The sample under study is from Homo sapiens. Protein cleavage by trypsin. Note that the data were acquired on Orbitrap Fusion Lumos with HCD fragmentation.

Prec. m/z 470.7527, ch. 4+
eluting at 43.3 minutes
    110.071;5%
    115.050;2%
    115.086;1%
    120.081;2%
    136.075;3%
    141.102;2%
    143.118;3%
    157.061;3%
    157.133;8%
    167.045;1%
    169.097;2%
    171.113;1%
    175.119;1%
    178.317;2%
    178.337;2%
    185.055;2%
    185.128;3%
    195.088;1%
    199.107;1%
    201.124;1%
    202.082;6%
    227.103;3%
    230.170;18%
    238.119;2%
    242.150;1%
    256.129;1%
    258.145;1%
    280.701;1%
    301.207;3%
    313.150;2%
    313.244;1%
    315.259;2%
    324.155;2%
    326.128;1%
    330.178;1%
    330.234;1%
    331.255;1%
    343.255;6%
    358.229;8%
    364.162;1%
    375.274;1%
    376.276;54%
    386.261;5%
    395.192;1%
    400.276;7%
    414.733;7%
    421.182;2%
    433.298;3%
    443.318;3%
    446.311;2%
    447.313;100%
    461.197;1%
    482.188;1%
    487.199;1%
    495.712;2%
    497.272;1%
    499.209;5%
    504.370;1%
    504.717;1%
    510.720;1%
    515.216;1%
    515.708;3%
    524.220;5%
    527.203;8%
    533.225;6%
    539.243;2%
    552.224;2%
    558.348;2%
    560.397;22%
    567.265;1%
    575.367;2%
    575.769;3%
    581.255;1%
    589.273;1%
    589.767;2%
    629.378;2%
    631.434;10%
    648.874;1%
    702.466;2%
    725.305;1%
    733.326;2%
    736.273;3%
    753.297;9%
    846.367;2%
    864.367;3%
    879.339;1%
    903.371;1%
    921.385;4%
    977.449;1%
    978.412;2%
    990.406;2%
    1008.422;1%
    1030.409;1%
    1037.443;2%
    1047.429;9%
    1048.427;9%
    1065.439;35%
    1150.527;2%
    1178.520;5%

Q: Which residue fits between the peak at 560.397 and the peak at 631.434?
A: It works out to 71.037, which fits alanine (A) (residue mass 71.037).

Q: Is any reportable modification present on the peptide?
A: Yes, this peptide carries a TMT 6/10/11-plex tag on K17.

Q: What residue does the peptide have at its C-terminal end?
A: Lysine, i.e. K.

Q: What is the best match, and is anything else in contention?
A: SNMGHPEPASGLAALAK(+229.16)
Estimated probability: 99%

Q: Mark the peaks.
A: 110.071 is H immonium; 141.102 is int. PA-CO; 143.118 is int. GL-CO; 157.133 is int. LA-CO; 169.097 is int. PA; 171.113 is int. GL; 185.055 is b2-NH3; 185.128 is int. LA; 195.088 is int. GH; 199.107 is int. PE-CO; 202.082 is b2; 227.103 is int. PE; 230.170 is cleaved tag; 238.119 is int. PAS-H2O; 242.150 is int. GLA; 256.129 is int. PAS; 258.145 is int. SGL; 280.701 is y3²⁺; 313.150 is int. PASG; 324.155 is int. PEP; 326.128 is int. MGH; 364.162 is int. HPE; 376.276 is y1; 395.192 is int. PEPA; 421.182 is int. GHPE; 447.313 is y2; 461.197 is b9²⁺; 495.712 is b10-H2O²⁺; 497.272 is int. PASGLA; 499.209 is a5; 504.717 is b10²⁺; 524.220 is b11-H2O²⁺; 527.203 is b5; 533.225 is b11²⁺; 539.243 is int. PEPASG; 560.397 is y3; 581.255 is b12-NH3²⁺; 589.767 is b12²⁺; 631.434 is y4; 702.466 is y5; 725.305 is a7; 736.273 is b7-NH3; 753.297 is b7; 903.371 is b9-H2O; 921.385 is b9; 990.406 is b10-H2O; 1008.422 is b10; 1037.443 is a11; 1047.429 is b11-H2O; 1048.427 is b11-H2O M+1; 1065.439 is b11; 1150.527 is a12; 1178.520 is b12

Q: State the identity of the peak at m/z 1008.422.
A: For m/z 1008.422, the assignment is b10: the first 10 residues (SNMGHPEPAS), charge 1+.

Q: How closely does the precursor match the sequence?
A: Calculated m/z 470.7529 implies an error of -0.4 ppm.

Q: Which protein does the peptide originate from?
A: Fatty acid synthase (FASN, P49327), residues 327 to 343.

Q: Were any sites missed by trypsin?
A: None were missed.